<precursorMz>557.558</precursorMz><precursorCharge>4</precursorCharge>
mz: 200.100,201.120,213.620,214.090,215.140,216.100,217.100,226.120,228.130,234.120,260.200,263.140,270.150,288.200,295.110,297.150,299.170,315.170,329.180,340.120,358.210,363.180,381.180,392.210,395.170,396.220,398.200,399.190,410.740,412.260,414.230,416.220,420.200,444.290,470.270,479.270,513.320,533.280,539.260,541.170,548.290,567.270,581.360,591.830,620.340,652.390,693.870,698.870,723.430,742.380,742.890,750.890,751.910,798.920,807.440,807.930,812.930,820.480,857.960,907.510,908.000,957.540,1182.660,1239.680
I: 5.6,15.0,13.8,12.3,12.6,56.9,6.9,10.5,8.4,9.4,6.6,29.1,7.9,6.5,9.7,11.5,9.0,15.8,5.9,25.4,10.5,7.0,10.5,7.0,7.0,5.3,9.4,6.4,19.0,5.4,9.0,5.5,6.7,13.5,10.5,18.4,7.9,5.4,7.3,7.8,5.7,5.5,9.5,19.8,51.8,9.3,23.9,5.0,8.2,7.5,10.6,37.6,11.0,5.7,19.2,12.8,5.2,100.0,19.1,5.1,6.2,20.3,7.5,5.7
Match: VVTNVTLNFGPQHPAAHGVLR
Confidence: almost certain, 99%
Not ruled out: none in contention
PTMs: none; Elemental formula: C100H159N31O27; Calculated mass: 2226.2022 Da; Backbone bonds with an ion: 14 of 20; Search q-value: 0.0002; Precursor neutral mass: 2226.203 Da
Ion assignments:
m/z 215.140: TL internal
m/z 216.100: TN internal
m/z 226.120: PQ internal
m/z 288.200: y2
m/z 329.180: TLN internal
m/z 363.180: PQH internal
m/z 396.220: b4-H2O
m/z 410.740: y8 2+
m/z 414.230: b4
m/z 420.200: GPQH internal
m/z 444.290: y4
m/z 479.270: y9 2+
m/z 533.280: PAAHGV internal
m/z 581.360: y5
m/z 591.830: y11 2+
m/z 620.340: y12 2+
m/z 652.390: y6
m/z 693.870: y13 2+
m/z 723.430: y7
m/z 742.380: y14-NH3 2+
m/z 750.890: y14 2+
m/z 798.920: y15-NH3 2+
m/z 807.440: y15 2+
m/z 820.480: y8
m/z 857.960: y16 2+
m/z 907.510: y17 2+
m/z 957.540: y9
m/z 1182.660: y11
m/z 1239.680: y12

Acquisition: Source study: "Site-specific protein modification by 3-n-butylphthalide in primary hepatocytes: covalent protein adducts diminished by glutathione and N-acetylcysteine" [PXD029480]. In terms of species, the sample is from Rattus norvegicus. enzyme=trypsin. Instrument | Q Exactive HF-X.